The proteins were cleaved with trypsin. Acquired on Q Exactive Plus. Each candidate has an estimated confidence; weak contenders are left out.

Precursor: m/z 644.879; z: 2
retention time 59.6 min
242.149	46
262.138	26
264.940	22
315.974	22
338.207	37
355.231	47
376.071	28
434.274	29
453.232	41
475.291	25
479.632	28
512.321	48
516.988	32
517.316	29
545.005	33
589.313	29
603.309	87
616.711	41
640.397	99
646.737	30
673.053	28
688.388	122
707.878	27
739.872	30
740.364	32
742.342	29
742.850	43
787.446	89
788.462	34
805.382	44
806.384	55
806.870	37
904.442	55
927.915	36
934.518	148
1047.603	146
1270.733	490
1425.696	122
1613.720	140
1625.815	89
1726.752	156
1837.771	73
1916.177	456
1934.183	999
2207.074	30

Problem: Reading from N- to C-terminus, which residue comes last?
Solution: K = lysine.

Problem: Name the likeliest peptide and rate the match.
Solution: QLLFVVEVVDK (prob. 0.99)

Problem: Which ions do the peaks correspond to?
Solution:
y8	934.52
y9	1047.60
y6	688.39
y7	787.45
b3	355.23
b2	242.15
b3-NH3	338.21
y5	589.31
y2	262.14

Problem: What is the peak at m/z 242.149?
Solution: Ion b2 is the peak at m/z 242.149: the first 2 residues (QL), charge 1+.